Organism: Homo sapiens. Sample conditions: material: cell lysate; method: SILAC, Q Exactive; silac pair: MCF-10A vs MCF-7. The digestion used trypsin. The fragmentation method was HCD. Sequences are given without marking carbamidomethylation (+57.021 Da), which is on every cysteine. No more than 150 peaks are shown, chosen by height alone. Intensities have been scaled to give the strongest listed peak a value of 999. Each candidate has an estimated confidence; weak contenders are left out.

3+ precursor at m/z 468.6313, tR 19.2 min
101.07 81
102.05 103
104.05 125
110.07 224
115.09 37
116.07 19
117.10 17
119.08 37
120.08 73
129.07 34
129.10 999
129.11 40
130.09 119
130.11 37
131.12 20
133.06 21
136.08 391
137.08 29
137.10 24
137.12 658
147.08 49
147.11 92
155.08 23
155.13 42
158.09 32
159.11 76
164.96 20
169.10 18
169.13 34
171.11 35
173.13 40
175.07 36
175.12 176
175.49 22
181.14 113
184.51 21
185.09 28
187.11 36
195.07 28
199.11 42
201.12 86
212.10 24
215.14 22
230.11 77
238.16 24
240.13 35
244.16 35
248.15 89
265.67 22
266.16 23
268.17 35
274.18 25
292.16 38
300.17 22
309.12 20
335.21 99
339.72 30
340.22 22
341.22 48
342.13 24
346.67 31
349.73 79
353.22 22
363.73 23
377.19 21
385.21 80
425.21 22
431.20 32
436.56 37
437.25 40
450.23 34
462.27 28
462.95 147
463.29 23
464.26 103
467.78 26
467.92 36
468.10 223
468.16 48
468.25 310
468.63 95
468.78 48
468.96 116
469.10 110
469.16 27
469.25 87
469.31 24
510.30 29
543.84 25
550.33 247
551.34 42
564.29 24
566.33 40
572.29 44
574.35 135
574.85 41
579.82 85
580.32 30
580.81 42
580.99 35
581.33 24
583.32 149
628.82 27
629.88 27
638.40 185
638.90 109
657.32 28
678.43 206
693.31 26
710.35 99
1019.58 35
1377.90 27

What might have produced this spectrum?
1. KKKNNIKLYVR, 99%

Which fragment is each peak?
b2^2 at 129.10, imm R at 129.11, imm Y at 136.08, imm Y M+1 at 137.08, y1-17 at 158.09, y1 at 175.12, y2 at 274.18, y5^2 at 339.72, b6^2 at 363.73, y3 at 437.25, parent-17^3 at 462.95, parent-17^3 M+1 at 463.29, parent^3 at 468.63, parent^3 M+1 at 468.96, int NIKL at 469.31, y8^2 at 510.30, y4 at 550.33, y4 M+1 at 551.34, y9^2 at 574.35, y9^2 M+1 at 574.85, y10-17^2 at 629.88, y10^2 at 638.40, y10^2 M+1 at 638.90, y5 at 678.43, y8 at 1019.58

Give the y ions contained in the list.
y1, y2, y3, y4, y5, y8, y9 and y10.

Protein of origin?
Heat shock protein HSP 90-alpha (HSP90AA1, P07900), residues 356 to 366; number of other genes with the same peptide: 2.

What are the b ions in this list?
b2 and b6.